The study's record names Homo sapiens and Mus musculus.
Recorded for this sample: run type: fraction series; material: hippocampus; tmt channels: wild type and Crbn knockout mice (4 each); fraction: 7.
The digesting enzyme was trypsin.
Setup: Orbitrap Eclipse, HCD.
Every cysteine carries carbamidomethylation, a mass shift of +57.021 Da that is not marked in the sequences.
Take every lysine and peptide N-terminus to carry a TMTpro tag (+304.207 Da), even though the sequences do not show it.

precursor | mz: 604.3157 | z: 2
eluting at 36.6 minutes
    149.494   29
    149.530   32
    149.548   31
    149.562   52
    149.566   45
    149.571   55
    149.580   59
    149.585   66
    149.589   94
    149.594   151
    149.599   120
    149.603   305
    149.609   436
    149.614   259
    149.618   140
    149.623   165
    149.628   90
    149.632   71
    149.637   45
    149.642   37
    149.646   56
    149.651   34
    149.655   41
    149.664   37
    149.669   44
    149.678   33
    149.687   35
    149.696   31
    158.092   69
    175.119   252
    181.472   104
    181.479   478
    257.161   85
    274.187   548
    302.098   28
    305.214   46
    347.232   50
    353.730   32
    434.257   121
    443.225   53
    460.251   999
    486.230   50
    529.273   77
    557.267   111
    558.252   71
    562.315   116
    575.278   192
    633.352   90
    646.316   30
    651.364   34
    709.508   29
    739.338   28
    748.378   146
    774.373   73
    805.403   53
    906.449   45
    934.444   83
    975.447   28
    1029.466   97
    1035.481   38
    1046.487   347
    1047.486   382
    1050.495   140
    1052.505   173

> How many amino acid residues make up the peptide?
Peptide length = 8 residues.

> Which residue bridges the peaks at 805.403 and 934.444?
Delta = 129.041; match: glutamate (E) (residue mass 129.043).

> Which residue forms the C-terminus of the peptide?
Arginine, written R.

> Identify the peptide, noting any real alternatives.
- EQAN(+0.98)GEVR, near certain

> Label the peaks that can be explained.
{"175.119": "y1", "274.187": "y2", "460.251": "y4", "575.278": "y5", "646.316": "y6", "774.373": "y7", "434.257": "b1", "562.315": "b2", "633.352": "b3", "748.378": "b4", "805.403": "b5", "934.444": "b6", "158.092": "y1-17", "257.161": "y2-17", "443.225": "y4-17", "557.267": "y5-18", "558.252": "y5-17", "906.449": "a6", "302.098": "int(N(+0.98)GE)", "305.214": "whole tag"}

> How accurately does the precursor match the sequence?
Theoretical m/z = 604.3155, thus error = +0.3 ppm.